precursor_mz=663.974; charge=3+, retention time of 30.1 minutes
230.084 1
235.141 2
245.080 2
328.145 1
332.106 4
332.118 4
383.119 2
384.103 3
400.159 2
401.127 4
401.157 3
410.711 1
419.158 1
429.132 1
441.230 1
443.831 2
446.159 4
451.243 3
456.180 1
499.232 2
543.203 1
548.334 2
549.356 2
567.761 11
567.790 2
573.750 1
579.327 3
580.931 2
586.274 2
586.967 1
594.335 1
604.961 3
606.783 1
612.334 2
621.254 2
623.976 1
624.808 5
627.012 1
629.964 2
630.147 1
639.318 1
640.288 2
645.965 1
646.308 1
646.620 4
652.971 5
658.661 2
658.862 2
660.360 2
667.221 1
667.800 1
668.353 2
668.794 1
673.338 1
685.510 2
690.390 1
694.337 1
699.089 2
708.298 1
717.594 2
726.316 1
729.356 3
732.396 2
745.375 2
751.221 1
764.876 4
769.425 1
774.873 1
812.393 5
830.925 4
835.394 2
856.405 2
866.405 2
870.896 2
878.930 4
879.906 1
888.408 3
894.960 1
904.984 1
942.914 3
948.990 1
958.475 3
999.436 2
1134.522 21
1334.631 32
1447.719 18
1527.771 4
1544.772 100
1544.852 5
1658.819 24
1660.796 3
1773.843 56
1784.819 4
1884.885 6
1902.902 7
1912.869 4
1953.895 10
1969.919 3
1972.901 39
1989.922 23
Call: SEDNPLSLHC[Carbamidomethyl]EEKFER
Chance of being right: 0.99
Lower-ranked matches: -
Mods: carbamidomethylation on C10; Elemental formula: C83H128N24O31S; Theoretical neutral mass: 1988.8898 Da; Explained intensity: 61%; Backbone bonds with an ion: 10 of 15; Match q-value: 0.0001; Neutral mass: 1988.900 Da
Peak identities:
1544.772,y12
1773.843,y14
1334.631,y10
1658.819,y13
1989.922,precursor
1134.522,y8
1447.719,y11
567.761,y8²⁺
1902.902,y15
1884.885,y15-H2O
878.930,y14-NH3²⁺
1527.771,y12-NH3
446.159,b4
332.106,b3
451.243,y3
579.327,y4
499.232,y7²⁺
856.405,b8
245.080,int ED
543.203,b5
726.316,b7-NH3
429.132,b4-NH3
456.180,int EDNP

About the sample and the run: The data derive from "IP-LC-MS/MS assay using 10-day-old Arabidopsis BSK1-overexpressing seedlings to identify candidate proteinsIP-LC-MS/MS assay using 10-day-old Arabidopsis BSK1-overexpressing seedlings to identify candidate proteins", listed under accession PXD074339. Origin (species): Arabidopsis thaliana. Experimental condition: material: seedlings; time: 10 days; extract: anti-GFP immunoprecipitation. Proteolysis: trypsin. Data were collected with CID fragmentation on timsTOF Pro.